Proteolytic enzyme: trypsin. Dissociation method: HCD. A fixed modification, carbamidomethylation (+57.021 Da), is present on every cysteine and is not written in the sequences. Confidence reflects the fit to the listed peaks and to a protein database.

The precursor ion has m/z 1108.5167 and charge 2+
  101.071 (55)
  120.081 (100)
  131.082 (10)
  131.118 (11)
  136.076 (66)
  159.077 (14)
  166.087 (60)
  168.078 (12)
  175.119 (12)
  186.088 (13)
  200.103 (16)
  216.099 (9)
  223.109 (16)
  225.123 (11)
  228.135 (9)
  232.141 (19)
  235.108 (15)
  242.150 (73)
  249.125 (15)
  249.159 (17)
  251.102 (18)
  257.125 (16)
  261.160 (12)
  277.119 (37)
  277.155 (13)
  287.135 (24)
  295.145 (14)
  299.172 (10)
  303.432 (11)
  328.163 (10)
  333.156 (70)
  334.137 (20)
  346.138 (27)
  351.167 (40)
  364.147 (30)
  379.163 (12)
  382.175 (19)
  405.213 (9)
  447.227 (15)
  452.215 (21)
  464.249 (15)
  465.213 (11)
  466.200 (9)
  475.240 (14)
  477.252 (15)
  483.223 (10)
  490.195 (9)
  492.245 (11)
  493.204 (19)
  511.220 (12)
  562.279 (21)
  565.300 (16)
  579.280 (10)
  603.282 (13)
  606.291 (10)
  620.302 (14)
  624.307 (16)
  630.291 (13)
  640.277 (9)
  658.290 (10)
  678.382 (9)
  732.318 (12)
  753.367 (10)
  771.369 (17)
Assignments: 166.087 = y1, 223.109 = y2, 351.167 = y3, 464.249 = y4, 277.119 = b2, 364.147 = b3, 511.220 = b4, 658.290 = b5, 771.369 = b6, 333.156 = y3-H2O, 334.137 = y3-NH3, 447.227 = y4-NH3, 346.138 = b3-H2O, 493.204 = b4-H2O, 640.277 = b5-H2O, 753.367 = b6-H2O, 249.125 = a2, 483.223 = a4, 630.291 = a5, 186.088 = internal QG, 200.103 = internal AQ, 216.099 = internal QS, 235.108 = internal SF, 242.150 = internal LQ, 249.159 = internal YL-CO, 251.102 = internal SY, 257.125 = internal QQ, 261.160 = internal FL, 277.155 = internal YL, 295.145 = internal FF, 299.172 = internal LQG, 328.163 = internal AQQ, 379.163 = internal QSY, 382.175 = internal SFF, 405.213 = internal YLQ, 492.245 = internal QSYL, 101.071 = imm. Q, 120.081 = imm. F, 136.076 = imm. Y
Likeliest peptide: FESFFLSSTEAQQSYLQGF [confident, 99%]
Molecular formula: C103H142N22O33; Theoretical neutral mass: 2215.0110 Da; Precursor mass error: +3.6 ppm; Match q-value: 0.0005; Peptide ends: one end was not made by the enzyme